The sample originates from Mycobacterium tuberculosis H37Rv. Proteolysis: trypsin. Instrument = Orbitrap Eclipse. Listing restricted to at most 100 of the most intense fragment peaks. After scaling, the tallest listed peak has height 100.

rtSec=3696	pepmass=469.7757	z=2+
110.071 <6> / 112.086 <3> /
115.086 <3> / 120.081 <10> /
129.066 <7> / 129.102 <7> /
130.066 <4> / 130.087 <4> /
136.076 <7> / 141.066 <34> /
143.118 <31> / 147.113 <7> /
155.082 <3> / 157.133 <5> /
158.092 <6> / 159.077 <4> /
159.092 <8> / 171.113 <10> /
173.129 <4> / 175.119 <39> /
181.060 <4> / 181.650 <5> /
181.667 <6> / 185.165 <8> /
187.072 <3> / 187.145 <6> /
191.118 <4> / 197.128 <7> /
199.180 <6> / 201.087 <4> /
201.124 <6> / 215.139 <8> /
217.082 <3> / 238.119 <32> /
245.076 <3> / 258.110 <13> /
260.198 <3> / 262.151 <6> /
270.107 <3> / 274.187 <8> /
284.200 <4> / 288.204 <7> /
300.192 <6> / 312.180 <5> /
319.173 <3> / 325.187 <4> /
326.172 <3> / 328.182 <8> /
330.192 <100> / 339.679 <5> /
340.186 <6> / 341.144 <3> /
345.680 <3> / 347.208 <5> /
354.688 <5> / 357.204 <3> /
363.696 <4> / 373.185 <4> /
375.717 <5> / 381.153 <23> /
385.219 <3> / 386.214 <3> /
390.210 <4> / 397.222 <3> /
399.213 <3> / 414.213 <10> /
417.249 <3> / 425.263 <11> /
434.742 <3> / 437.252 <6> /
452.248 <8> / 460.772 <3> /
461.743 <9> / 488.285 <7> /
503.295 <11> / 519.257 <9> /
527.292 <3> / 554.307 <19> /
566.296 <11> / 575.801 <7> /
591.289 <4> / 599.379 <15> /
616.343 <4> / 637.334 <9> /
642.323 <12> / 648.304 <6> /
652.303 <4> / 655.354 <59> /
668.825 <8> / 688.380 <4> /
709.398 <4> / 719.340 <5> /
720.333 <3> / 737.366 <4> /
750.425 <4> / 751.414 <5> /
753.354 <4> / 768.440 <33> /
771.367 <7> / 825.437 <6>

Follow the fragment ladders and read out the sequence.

The neutral mass calculated from the precursor m/z 469.7757 and charge 2+ is 937.537 Da.

y series (read from the C-terminus; start 19.018, water plus a proton):
y1 175.119: +156.101 = R
y2 312.180: +137.061 = H
y3 425.263: +113.083 = L/I
y4 554.307: +129.044 = E
y5 655.354: +101.047 = T
y6 768.440: +113.086 = L/I
What is left from the last y ion to MH+: 170.10 = tentatively A + V, or G + L/I, order unknown

b ladder (N-terminus first), start = proton (1.007):
b2 171.113: +170.106 = tentatively A + V, or G + L/I, order unknown
b3 284.200: +113.087 = L/I

Partial sequence: [170.106 Da]LTELHR. L stands for leucine or isoleucine, which have the same mass.

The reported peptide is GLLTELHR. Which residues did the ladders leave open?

GL accounts for the 170.106 gap (calc. 170.106).
Peptide mass: 937.535 Da (calculated).

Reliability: very high, 99%
Assignments:
  655.35 y5
  175.12 y1
  768.44 y6
  143.12 a2
  554.31 y4
  425.26 y3
  171.11 b2
  328.18 y5 2+
  158.09 y1-NH3
  110.07 imm H
  751.41 y6-NH3
  375.72 y6-H2O 2+
  312.18 y2
  750.43 y6-H2O
  284.20 b3
  319.17 y5-H2O 2+
  112.09 imm R-NH3
  460.77 prec-H2O 2+